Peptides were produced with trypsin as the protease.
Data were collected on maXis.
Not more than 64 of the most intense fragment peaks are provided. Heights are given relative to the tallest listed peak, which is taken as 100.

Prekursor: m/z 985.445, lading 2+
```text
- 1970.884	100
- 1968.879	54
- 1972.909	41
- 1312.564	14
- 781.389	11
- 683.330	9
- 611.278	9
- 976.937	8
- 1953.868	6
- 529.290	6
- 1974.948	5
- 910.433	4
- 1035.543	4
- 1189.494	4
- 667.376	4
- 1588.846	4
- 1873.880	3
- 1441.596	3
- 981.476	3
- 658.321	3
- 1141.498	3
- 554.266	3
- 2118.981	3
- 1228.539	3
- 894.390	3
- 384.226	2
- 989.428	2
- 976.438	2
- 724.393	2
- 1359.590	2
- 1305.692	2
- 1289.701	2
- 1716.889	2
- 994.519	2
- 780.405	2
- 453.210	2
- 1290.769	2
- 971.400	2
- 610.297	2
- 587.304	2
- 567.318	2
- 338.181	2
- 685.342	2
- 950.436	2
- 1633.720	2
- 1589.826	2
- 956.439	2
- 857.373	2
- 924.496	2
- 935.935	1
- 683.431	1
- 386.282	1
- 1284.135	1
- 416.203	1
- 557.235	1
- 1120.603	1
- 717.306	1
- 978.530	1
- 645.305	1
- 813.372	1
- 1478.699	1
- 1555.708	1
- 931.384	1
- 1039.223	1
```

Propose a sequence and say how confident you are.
{"LAAC(+57.02)LEGNC(+57.02)AEGLGTN(+0.98)YR": "98%"}

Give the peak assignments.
{"y2": 338.181, "b4": 416.203, "y3": 453.210, "b5": 529.290, "y4": 554.266, "y5": 611.278, "b6": 658.321, "y7": 781.389, "y8": 910.433, "b9-H2O": 971.400, "precursor-H2O^2": 976.438, "precursor-NH3^2": 976.937, "y9": 981.476, "b9": 989.428, "y10": 1141.498, "b11": 1189.494, "y12": 1312.564, "b13": 1359.590, "y13": 1441.596}